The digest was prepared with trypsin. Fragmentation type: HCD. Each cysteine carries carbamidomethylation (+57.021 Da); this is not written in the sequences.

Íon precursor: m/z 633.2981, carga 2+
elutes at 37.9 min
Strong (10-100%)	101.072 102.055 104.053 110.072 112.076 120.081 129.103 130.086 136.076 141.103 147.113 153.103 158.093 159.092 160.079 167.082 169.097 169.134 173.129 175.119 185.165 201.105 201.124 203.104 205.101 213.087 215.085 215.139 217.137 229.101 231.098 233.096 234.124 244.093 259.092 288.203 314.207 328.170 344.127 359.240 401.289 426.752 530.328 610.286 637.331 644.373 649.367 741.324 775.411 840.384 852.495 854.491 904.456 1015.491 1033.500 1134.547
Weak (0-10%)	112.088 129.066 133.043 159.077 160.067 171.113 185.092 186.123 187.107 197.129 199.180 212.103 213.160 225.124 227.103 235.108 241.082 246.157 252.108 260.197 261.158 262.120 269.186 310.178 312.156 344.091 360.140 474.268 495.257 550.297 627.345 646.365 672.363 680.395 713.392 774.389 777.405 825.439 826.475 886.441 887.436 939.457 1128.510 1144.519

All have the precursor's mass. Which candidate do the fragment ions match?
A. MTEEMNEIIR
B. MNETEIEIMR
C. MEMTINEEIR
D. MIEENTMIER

Option: A; peptide: MTEEMNEIIR. The matched b and y ions number 10 for A, 2 for B, 3 for C and 2 for D.

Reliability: 0.99
What each peak is:
Imm-E: 102.055
Imm-M: 104.053
Imm-R-NH3: 112.088
y1-NH3+: 158.093
y1+: 175.119
a2+: 205.101
b2-H2O+: 215.085
b2+: 233.096
y2+: 288.203
b3-H2O+: 344.127
internal-TEE: 360.140
y3+: 401.289
y4+: 530.328
y5-NH3+: 627.345
y5+: 644.373
y6+: 775.411
y7-H2O+: 886.441
y7-NH3+: 887.436
y7+: 904.456
y8-H2O+: 1015.491
y8+: 1033.500
y9+: 1134.547